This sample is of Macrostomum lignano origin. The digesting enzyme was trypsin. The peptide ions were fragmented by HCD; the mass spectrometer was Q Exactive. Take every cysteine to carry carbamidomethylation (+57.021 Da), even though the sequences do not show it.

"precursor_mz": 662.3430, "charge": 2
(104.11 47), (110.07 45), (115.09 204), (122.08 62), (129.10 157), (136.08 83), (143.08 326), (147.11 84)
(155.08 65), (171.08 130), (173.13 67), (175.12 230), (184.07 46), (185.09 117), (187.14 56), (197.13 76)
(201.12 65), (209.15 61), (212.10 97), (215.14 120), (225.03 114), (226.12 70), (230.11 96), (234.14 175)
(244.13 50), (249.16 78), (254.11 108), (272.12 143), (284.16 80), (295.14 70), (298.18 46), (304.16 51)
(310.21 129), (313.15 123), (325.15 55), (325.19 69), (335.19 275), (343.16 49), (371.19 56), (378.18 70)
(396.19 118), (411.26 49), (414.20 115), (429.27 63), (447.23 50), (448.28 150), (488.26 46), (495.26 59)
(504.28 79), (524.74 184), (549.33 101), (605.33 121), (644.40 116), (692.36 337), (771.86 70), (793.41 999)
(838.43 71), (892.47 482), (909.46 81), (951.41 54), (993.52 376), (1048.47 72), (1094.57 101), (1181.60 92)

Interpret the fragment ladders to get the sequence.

The precursor is at m/z 662.3430, its charge is 2+, and its neutral mass is 1322.671 Da.

The y series goes from the C-terminus, and its starting value is water plus a proton (19.018):
y1 175.12: +156.10 = R
y2 304.16: +129.04 = E
y4 504.28: +200.12 = tentatively L/I + S, or T + V, order unknown
y5 605.33: +101.05 = T
y6 692.36: +87.03 = S
y7 793.41: +101.05 = T
y8 892.47: +99.06 = V
y9 993.52: +101.05 = T
y10 1094.57: +101.05 = T
y11 1181.60: +87.03 = S
Last y ion to whole peptide (MH+): 142.08 = maybe A + A

b series, read from the N-terminus, starting from a proton (1.007):
b2 143.08: +142.07 = maybe A + A
b3 230.11: +87.03 = S

Reading, N- to C-terminus: {142.07}STTVTST{200.12}ER (unresolved stretches are given as masses).

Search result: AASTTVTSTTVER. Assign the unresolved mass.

AA weighs 142.074, for the gap of 142.07.
TV weighs 200.116, for the gap of 200.12.
Peptide mass: 1322.668 Da (calculated).

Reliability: 0.99
Assigned peaks: y7 793.41 | y8 892.47 | y9 993.52 | y6 692.36 | b2 143.08 | y1 175.12 | a2 115.09 | b4-H2O 313.15 | y5 605.33 | b5-H2O 414.20 | y10 1094.57 | b3-H2O 212.10 | b3 230.11 | y11 1181.60 | y4 504.28 | int. TV-CO 173.13 | int. TV 201.12 | y2 304.16 | y9-H2O++ 488.26